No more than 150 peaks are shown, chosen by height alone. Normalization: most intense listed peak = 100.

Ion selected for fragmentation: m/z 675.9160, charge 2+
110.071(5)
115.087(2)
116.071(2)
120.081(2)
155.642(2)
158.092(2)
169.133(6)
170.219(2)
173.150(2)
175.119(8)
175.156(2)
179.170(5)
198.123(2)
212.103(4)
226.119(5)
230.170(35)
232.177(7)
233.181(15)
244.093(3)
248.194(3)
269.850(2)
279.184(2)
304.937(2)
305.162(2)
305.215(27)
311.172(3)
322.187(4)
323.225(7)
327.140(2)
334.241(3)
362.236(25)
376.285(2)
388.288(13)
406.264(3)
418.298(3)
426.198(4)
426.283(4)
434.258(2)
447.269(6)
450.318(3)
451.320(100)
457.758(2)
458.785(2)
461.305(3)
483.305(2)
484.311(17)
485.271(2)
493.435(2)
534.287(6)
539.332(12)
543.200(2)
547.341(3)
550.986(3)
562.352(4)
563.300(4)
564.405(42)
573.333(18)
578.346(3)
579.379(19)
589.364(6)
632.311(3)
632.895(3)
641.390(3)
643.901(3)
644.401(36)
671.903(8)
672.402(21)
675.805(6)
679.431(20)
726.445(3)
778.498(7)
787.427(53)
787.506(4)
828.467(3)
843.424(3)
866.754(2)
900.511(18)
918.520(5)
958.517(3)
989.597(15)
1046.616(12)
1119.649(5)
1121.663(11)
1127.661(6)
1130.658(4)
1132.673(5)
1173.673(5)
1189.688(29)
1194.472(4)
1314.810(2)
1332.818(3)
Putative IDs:
#1 [TMTpro]-GPNVDIK[TMTpro] (0.98)
Elemental formula: C48[13C]14H105N11[15N]4O17 | Precursor error: +0.8 ppm | Share of listed intensity explained: 50% | Backbone bonds with an ion: 5 of 6 | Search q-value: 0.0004 | Protein match: AHNAK nucleoprotein (Ahnak, E9Q616) | Location: 1104-1110 | Species: Mus musculus | Residues whose order the peaks leave open: P2-N3
Fragment annotation: [(451.320, "y1 +K[TMTpro]"), (564.405, "y2 +I"), (679.431, "y3 +D"), (778.498, "y4 +V"), (989.597, "y6 +PN"), (362.236, "b1 +[TMTpro]-G"), (573.333, "b3 +PN"), (672.402, "b4 +V"), (787.427, "b5 +D"), (900.511, "b6 +I"), (334.241, "a1"), (644.401, "a4"), (212.103, "internal PN"), (311.172, "internal PNV"), (426.198, "internal PNVD"), (305.215, "intact tag")]

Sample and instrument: The biological material was derived from Mus musculus. Recorded for this sample: strain: C57BL/6J; genotype: wild type; mixed in run: ages 6, 15, 24 and 30 months. Protease: trypsin. For these measurements the instrument was Orbitrap Fusion Lumos.